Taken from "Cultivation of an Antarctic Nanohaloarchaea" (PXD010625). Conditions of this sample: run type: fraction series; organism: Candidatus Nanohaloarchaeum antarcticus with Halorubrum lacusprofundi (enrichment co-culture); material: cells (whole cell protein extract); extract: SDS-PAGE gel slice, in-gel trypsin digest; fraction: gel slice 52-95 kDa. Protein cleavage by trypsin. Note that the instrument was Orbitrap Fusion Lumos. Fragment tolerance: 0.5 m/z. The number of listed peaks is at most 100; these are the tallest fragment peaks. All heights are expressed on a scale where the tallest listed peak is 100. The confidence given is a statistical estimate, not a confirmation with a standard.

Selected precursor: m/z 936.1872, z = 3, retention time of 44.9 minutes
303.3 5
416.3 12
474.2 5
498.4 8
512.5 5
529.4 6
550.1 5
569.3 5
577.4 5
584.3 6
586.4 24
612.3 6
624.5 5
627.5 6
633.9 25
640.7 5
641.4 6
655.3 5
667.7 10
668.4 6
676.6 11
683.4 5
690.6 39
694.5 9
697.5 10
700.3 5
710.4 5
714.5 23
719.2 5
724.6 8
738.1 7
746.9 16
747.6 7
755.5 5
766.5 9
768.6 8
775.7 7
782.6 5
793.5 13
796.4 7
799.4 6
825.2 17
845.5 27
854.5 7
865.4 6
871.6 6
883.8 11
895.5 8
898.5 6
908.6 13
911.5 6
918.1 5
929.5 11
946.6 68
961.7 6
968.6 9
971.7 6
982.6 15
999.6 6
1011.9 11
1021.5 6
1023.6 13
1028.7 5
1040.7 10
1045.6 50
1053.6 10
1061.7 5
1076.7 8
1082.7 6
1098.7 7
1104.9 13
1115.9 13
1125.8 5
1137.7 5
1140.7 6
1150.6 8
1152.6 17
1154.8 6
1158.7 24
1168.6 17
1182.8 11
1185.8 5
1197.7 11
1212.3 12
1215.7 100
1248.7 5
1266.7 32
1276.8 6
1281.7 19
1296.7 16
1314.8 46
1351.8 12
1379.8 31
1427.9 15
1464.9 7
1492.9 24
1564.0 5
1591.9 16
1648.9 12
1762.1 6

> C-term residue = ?
It is arginine (R).

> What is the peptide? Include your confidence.
IERVPVVDDENLLVGLVTMQGILQR - almost certain

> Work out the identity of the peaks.
303.3 y2; 416.3 y3; 498.4 b4; 529.4 y4; 577.4 b5-18; 586.4 y5; 633.9 b11(2+); 690.6 b12(2+); 694.5 b6; 697.5 y6-17; 714.5 y6; 746.9 b13(2+); 793.5 b7; 796.4 b14(2+); 825.2 b15(2+); 845.5 y7; 908.6 b8; 929.5 y8-17; 946.6 y8; 1023.6 b9; 1028.7 y9-17; 1045.6 y9; 1140.7 y10-18; 1152.6 b10; 1158.7 y10; 1197.7 y11-18; 1215.7 y11; 1248.7 b11-18; 1266.7 b11; 1296.7 y12-18; 1314.8 y12; 1379.8 b12; 1427.9 y13; 1492.9 b13; 1591.9 b14; 1648.9 b15; 1762.1 b16

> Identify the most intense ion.
Assignment for m/z 1215.7: y11, i.e. the last 11 residues (GLVTMQGILQR), charge 1+.

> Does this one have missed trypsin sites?
Yes; the enzyme missed 1, after R3.

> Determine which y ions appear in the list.
y2, y3, y4, y5, y6, y7, y8, y9, y10, y11, y12 and y13.

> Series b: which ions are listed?
b4, b6, b7, b8, b9, b10, b11, b12, b13, b14, b15 and b16.